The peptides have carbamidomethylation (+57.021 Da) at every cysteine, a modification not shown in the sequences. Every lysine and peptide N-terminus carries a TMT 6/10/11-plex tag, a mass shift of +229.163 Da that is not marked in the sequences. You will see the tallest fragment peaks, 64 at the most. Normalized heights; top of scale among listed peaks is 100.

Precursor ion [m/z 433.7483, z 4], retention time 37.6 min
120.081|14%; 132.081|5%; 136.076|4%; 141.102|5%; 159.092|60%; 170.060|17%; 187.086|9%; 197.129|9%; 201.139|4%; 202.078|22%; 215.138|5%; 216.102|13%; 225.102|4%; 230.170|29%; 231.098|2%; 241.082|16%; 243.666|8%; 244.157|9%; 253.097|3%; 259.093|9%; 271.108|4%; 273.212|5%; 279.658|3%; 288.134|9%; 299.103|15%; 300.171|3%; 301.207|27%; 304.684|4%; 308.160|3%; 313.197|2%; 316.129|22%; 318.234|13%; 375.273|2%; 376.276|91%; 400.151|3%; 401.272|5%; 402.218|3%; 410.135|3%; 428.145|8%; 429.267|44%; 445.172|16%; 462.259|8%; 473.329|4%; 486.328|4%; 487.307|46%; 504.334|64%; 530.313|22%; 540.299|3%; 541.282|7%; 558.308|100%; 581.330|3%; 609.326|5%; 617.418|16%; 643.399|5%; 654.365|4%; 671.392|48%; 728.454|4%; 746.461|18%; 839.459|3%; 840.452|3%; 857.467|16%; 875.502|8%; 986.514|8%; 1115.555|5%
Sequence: AQEIWEEIQK (almost certain)
PTMs: only the fixed ones
Elemental formula: C73[13C]8H128N16[15N]2O23
Intensity explained: 78%
Protein: RNA ligase (ATP) (EU348_14590, A0A411DPP0)
Location: 252-261
Stretches of unproven order: none
Annotated peaks: 376.276 -> y1, 504.334 -> y2, 617.418 -> y3, 746.461 -> y4, 875.502 -> y5, 301.207 -> b1, 429.267 -> b2, 558.308 -> b3, 671.392 -> b4, 857.467 -> b5, 986.514 -> b6, 1115.555 -> b7, 487.307 -> y2-NH3, 244.157 -> y2-NH3++, 728.454 -> y4-H2O, 540.299 -> b3-H2O, 541.282 -> b3-NH3, 654.365 -> b4-NH3, 839.459 -> b5-H2O, 840.452 -> b5-NH3, 273.212 -> a1, 401.272 -> a2, 530.313 -> a3, 643.399 -> a4, 231.098 -> int. EE-CO, 241.082 -> int. EE-H2O, 259.093 -> int. EE, 288.134 -> int. WE-CO, 300.171 -> int. IW, 316.129 -> int. WE, 445.172 -> int. WEE, 159.092 -> W immonium, 230.170 -> tag ion

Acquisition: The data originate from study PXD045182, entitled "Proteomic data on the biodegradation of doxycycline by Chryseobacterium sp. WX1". Sample from Chryseobacterium sp. P567. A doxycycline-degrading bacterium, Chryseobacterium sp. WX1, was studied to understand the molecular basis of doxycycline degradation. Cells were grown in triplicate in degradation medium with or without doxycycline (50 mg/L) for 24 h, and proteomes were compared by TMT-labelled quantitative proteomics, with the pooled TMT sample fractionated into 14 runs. Sample conditions: strain: WX1; material: cells; time: 24 h; medium: doxycycline degradation medium. Digestion was done with trypsin. Instrument and fragmentation method: Orbitrap Exploris 480, HCD.